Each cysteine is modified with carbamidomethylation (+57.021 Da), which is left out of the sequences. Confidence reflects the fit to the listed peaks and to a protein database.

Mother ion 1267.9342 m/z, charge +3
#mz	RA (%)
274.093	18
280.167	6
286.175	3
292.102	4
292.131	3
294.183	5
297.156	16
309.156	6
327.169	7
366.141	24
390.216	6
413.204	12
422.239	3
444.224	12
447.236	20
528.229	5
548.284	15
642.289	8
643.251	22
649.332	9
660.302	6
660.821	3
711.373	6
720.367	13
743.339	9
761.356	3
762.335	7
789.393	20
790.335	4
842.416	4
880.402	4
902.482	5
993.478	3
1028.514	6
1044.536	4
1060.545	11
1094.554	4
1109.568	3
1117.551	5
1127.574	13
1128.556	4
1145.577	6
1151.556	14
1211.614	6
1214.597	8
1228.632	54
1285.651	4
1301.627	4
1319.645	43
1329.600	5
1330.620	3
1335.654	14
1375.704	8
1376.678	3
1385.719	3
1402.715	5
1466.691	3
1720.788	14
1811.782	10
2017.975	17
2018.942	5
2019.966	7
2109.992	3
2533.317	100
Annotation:
286.175  b(3)
390.216  y(3)
447.236  y(4)
548.284  y(5)
649.332  y(6)
711.373  b(7)-18
720.367  y(7)
880.402  y(8)
993.478  y(9)
1028.514  b(10)-18
1127.574  b(11)-18
1128.556  b(11)-17
1145.577  b(11)
1214.597  b(12)-18
1285.651  b(13)-18
1301.627  y(13)-64
1385.719  b(14)-17
1402.715  b(14)
Call: LATPAQFSETVSAVCLPSADEDFPAGM[Oxidation]LCATTGWGK
Match probability: 80%

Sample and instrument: In terms of species, the sample is from Mus musculus. Sample details: strain: NOD; material: pancreatic islets. Protease: trypsin. Instrument | timsTOF. Fragment peaks have been charge-reduced to 1+ wherever their charge could be determined.